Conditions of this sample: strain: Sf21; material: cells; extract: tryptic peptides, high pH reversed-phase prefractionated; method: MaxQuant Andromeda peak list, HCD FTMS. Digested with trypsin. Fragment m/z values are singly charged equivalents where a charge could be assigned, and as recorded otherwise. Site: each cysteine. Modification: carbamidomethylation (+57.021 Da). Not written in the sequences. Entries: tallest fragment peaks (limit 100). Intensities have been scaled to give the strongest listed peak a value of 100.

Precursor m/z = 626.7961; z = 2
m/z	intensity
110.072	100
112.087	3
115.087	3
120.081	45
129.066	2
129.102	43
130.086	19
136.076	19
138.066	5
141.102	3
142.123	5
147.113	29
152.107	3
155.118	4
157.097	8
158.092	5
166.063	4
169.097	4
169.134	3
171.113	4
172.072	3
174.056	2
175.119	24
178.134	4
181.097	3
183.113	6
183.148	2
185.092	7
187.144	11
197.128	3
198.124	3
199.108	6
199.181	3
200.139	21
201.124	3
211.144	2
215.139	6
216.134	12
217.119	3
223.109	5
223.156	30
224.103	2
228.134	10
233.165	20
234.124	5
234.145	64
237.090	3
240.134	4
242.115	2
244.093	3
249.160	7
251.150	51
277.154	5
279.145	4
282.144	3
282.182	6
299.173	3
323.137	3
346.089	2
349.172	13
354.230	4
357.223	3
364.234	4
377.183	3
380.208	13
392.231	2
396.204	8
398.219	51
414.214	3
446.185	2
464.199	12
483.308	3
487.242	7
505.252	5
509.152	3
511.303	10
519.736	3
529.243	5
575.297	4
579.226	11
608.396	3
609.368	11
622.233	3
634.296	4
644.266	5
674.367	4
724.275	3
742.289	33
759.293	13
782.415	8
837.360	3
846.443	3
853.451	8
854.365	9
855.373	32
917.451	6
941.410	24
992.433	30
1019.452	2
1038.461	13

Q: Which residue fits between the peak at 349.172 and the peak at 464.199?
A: Taking the difference yields 115.027, in agreement with aspartate (D), residue mass 115.027.

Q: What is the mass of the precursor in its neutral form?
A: The expression (m/z − 1.00728) × 2 evaluates to 1251.578 Da.

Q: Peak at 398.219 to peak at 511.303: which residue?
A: The separation is 113.084, consistent with leucine or isoleucine (L/I) at residue mass 113.084.

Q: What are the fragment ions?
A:
ion	m/z
y1	147.113
y2	234.145
y3	349.172
y4	464.199
y5	579.226
y6	742.289
y7	855.373
y8	992.433
b3	398.219
b4	511.303
b5	674.367
b8	1019.452
y1-H2O	129.102
y1-NH3	130.086
y2-H2O	216.134
y2-NH3	217.119
y4-H2O	446.185
y6-H2O	724.275
y7-H2O	837.360
b3-H2O	380.208
a2	233.165
a4	483.308
int LH-CO	223.156
int LY-CO	249.160
int LH	251.150
int LY	277.154
int DDD	346.089
int LHL	364.234
int HLY	414.214
int YDDD	509.152
int HLYD	529.243
H immonium	110.072
F immonium	120.081
Y immonium	136.076

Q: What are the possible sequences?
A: FLHLYDDDSK (prob. 99%)